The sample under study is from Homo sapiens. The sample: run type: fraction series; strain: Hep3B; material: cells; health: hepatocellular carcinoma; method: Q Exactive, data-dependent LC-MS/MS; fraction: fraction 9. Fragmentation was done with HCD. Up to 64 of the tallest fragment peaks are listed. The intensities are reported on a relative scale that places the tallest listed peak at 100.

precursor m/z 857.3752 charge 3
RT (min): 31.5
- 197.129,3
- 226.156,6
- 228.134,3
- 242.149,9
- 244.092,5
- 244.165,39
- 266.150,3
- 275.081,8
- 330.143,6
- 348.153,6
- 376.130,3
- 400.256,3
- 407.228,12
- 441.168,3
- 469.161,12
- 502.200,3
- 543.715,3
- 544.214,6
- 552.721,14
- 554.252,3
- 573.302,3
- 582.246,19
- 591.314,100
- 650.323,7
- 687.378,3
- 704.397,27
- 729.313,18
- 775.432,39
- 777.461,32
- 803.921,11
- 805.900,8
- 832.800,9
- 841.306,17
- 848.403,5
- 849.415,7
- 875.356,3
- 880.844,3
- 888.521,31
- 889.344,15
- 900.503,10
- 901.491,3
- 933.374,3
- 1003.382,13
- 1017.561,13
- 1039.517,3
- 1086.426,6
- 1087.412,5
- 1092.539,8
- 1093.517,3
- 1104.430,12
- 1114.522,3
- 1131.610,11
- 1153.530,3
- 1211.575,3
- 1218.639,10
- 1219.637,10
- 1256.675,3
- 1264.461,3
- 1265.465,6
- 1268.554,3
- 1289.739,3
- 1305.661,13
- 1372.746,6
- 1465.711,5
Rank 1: NC(cam)GHIFC(cam)NTC(cam)SSNELALPSYPK picked at isotope +1 [probable]
PTMs: carbamidomethylation on C2, carbamidomethylation on C7 and carbamidomethylation on C10 | Theoretical neutral mass: 2568.1196 Da | Explained intensity: 78% | Bond coverage: 17 of 21 | Organism: Homo sapiens | Neutral mass: 2569.104 Da (M+1 peak) | Residues the ladder does not order: N1-C2, G3-H4, P18-S19, P21-K22
Peaks accounted for: 591.31 [y5] | 775.43 [y7] | 244.17 [y2] | 888.52 [y8] | 704.40 [y6] | 582.25 [b5] | 729.31 [b6] | 841.31 [b14^2] | 889.34 [b7] | 552.72 [b9^2] | 1003.38 [b8] | 1305.66 [y12] | 1017.56 [y9] | 407.23 [y3] | 469.16 [b4] | 1104.43 [b9] | 1131.61 [y10] | 1219.64 [y11 13C] | 1218.64 [y11] | 832.80 [b14-NH3^2] | 275.08 [b2] | 330.14 [int. PSY-H2O] | 226.16 [y2-H2O] | 348.15 [int. PSY] | 1265.47 [b10 13C] | 544.21 [b9-NH3^2] | 1086.43 [b9-H2O] | 1465.71 [y13] | 1087.41 [b9-NH3] | 244.09 [int. NE] | 502.20 [b8^2] | 1264.46 [b10] | 543.72 [b9-H2O^2] | 687.38 [y6-NH3] | 554.25 [a5] | 933.37 [b16^2] | 573.30 [y5-H2O] | 441.17 [a4] | 376.13 [int. C(cam)NT]